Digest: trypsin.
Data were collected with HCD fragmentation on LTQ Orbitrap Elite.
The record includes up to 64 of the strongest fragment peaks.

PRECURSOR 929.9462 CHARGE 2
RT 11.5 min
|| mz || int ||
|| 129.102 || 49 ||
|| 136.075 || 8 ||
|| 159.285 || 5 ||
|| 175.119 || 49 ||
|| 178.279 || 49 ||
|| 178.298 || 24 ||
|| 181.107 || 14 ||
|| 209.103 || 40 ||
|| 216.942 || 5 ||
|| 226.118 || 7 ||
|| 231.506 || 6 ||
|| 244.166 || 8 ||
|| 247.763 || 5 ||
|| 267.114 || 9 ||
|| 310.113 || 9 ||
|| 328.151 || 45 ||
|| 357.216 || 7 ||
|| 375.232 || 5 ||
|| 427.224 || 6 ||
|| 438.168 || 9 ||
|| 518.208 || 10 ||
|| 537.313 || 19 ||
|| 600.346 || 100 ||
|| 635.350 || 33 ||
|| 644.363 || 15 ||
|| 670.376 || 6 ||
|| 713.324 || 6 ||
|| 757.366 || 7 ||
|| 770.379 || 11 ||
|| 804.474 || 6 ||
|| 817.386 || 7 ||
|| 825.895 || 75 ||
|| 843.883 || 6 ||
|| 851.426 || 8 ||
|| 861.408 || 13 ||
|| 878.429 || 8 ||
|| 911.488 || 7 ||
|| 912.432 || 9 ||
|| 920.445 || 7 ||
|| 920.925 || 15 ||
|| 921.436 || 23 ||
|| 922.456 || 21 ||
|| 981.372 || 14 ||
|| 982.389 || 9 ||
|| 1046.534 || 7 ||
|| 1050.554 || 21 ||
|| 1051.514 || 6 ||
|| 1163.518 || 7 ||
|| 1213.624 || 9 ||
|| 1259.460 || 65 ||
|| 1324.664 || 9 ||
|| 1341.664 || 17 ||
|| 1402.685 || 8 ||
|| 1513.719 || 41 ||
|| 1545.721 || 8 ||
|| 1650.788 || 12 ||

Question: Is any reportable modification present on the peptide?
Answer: None to report.

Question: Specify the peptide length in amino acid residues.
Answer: It has 16 residues.

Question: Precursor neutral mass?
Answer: Neutral mass = 2 × (m/z − 1.00728) = 1857.878 Da.

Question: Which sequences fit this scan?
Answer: HAHGDQYKATDFVVDR
Estimated confidence: 99%

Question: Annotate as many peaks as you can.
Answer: immonium Y at 136.075, y1+ at 175.119, a2+ at 181.107, b2+ at 209.103, int HGD at 310.113, b3-H2O+ at 328.151, b5+ at 518.208, y5+ at 635.350, y13++ at 757.366, y14-NH3++ at 817.386, y14++ at 825.895, y7+ at 851.426, y15++ at 861.408, parent-H2O++ at 920.925, parent-NH3++ at 921.436, y8+ at 922.456, y9+ at 1050.554, y10+ at 1213.624, y11-NH3+ at 1324.664, y11+ at 1341.664, y13+ at 1513.719, y14+ at 1650.788